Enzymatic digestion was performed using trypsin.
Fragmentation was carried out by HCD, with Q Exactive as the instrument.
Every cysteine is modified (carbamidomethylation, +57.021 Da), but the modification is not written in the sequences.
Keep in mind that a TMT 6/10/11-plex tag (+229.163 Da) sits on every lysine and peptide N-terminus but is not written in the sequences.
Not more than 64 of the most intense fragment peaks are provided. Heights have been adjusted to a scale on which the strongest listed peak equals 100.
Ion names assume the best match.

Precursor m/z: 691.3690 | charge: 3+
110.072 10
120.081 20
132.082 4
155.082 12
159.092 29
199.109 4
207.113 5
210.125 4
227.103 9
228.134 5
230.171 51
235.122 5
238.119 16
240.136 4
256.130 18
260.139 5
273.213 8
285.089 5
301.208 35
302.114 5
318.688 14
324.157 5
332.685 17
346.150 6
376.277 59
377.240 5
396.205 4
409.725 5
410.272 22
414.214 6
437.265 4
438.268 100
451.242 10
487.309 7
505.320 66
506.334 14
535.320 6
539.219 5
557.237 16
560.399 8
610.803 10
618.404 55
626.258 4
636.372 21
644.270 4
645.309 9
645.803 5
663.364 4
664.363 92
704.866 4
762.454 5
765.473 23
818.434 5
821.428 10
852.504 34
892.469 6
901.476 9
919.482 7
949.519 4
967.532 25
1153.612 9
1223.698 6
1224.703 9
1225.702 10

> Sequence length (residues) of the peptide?
A total of 14 residues.

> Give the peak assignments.
- 110.072: imm(H)
- 120.081: imm(F)
- 155.082: int(PG)
- 159.092: imm(W)
- 199.109: int(PE-CO)
- 227.103: int(PE)
- 230.171: whole tag
- 238.119: int(PGT-H2O)
- 256.130: int(PGT)
- 273.213: a1
- 301.208: b1
- 302.114: int(WD)
- 324.157: int(PEP)
- 332.685: b4++
- 376.277: y1
- 409.725: b6++
- 410.272: a2
- 438.268: b2
- 451.242: b7-H2O++
- 487.309: y2-H2O
- 505.320: y2
- 535.320: b3
- 557.237: int(PGTWD)
- 610.803: b9++
- 618.404: y3
- 636.372: a4
- 644.270: int(PGTWDS)
- 645.309: b10-H2O++
- 664.363: b4
- 704.866: y10++
- 765.473: y4
- 818.434: b6
- 852.504: y5
- 901.476: b7-H2O
- 919.482: b7
- 949.519: y6-H2O
- 967.532: y6
- 1153.612: y7

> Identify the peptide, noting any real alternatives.
AHPEPGTWDSFLEK (confidence 99%)

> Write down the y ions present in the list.
y1, y2, y3, y4, y5, y6, y7 and y10.

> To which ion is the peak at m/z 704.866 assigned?
That's y10++ at m/z 704.866, in other words the last 10 residues (PGTWDSFLEK), charge 2+.